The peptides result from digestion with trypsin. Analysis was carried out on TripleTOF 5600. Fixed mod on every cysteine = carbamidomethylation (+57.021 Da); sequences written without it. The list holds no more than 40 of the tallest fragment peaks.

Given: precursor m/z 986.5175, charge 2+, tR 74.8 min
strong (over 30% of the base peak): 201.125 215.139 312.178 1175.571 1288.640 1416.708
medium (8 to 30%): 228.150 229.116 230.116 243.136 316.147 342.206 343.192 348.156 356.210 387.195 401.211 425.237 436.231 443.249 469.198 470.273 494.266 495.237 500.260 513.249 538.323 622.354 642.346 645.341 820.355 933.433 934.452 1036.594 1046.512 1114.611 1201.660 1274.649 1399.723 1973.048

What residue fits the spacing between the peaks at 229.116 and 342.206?
They sit 113.090 apart, and that matches leucine or isoleucine (L/I) (residue mass 113.084).

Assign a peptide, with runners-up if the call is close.
DILTLQLELLYETDHR
Match probability: 0.99

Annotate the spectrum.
{"y2": 312.178, "a2": 201.125, "y10": 1288.640, "y9": 1175.571, "y11": 1416.708, "int. LT": 215.139, "y7": 933.433, "b4-H2O": 425.237, "y8": 1046.512, "y6": 820.355, "b2": 229.116, "b4": 443.249, "b5-H2O": 538.323, "b3": 342.206}

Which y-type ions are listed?
y2, y6, y7, y8, y9, y10 and y11.

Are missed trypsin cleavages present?
Missed sites: 0.